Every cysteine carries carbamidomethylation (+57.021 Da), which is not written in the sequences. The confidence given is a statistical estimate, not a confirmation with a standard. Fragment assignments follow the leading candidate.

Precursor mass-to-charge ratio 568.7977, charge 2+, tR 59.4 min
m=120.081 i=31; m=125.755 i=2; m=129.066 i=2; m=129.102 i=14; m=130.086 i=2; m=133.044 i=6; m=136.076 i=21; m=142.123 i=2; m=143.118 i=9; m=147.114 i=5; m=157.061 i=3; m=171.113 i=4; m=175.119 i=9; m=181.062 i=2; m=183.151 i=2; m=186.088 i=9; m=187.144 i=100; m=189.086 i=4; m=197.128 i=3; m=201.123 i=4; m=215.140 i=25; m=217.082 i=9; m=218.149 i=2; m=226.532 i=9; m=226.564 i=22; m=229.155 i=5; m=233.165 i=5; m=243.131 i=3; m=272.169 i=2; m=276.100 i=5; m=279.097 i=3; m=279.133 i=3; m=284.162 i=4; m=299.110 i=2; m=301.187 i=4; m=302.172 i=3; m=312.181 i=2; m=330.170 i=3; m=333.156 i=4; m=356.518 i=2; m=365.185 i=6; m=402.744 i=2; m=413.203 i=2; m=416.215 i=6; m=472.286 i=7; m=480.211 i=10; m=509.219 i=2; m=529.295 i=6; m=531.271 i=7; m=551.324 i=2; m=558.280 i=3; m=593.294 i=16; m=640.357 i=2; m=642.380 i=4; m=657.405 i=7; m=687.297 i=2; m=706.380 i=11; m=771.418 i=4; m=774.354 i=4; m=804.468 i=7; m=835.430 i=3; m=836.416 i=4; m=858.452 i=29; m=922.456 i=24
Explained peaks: 147.114 -> y1+ | 218.149 -> y2+ | 365.185 -> y3+ | 480.211 -> y4+ | 593.294 -> y5+ | 706.380 -> y6+ | 835.430 -> y7+ | 922.456 -> y8+ | 215.140 -> b2+ | 302.172 -> b3+ | 129.102 -> y1-H2O+ | 130.086 -> y1-NH3+ | 201.123 -> y2-NH3+ | 301.187 -> y3-CH4SO+ | 416.215 -> y4-CH4SO+ | 529.295 -> y5-CH4SO+ | 642.380 -> y6-CH4SO+ | 858.452 -> y8-CH4SO+ | 197.128 -> b2-H2O+ | 284.162 -> b3-H2O+ | 413.203 -> b4-H2O+ | 187.144 -> a2+ | 189.086 -> internal SE-CO | 217.082 -> internal SE
Candidates, best first:
  TLSEIIDM[Oxidation]AK [secure]
Formula: C48H85N11O18S
Monoisotopic mass: 1135.5795 Da
Backbone bonds with an ion: 8 of 9
Protein's organism: Fervidobacterium changbaicum
Order not fixed by the main ion series: T1-L2

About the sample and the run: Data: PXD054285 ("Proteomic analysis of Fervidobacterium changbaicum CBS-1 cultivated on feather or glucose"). In terms of species, the sample is from Fervidobacterium changbaicum. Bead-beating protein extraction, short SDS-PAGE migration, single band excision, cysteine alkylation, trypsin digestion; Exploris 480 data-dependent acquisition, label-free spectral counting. Proteolytic enzyme: trypsin. Instrument of acquisition: Orbitrap Exploris 480.